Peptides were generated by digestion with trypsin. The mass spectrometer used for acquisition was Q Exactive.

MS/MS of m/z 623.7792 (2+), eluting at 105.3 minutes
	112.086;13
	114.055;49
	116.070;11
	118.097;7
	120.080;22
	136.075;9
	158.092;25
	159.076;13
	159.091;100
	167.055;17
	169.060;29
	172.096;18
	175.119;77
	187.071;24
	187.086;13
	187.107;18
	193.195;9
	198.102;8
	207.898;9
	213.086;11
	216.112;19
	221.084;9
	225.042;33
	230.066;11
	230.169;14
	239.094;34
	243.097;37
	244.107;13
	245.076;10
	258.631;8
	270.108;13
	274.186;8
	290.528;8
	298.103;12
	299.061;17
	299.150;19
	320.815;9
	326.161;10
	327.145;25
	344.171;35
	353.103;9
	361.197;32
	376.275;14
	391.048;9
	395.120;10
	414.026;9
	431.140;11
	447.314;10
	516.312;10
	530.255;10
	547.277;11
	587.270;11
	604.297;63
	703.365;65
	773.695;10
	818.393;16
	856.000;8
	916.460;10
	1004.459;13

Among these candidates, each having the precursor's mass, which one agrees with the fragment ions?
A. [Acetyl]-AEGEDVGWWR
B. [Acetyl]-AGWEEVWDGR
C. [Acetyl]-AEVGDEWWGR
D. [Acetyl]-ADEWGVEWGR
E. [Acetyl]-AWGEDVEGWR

Option A, [Acetyl]-AEGEDVGWWR.

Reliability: 99%
Annotated peaks: y1 +R = 175.12; y2 +W = 361.20; y3 +W = 547.28; y4 +G = 604.30; y5 +V = 703.37; y6 +D = 818.39; y8 +GE = 1004.46; b1 +[Acetyl]-A = 114.06; b2 +E = 243.10; y1-NH3 = 158.09; y2-NH3 = 344.17; y3-NH3 = 530.26; y4-NH3 = 587.27; int EG-CO = 159.08; int EG-H2O = 169.06; int EG = 187.07; int GW-CO = 216.11; int GW = 244.11; int ED = 245.08; int EGED = 431.14; R-NH3 immonium = 112.09; W immonium = 159.09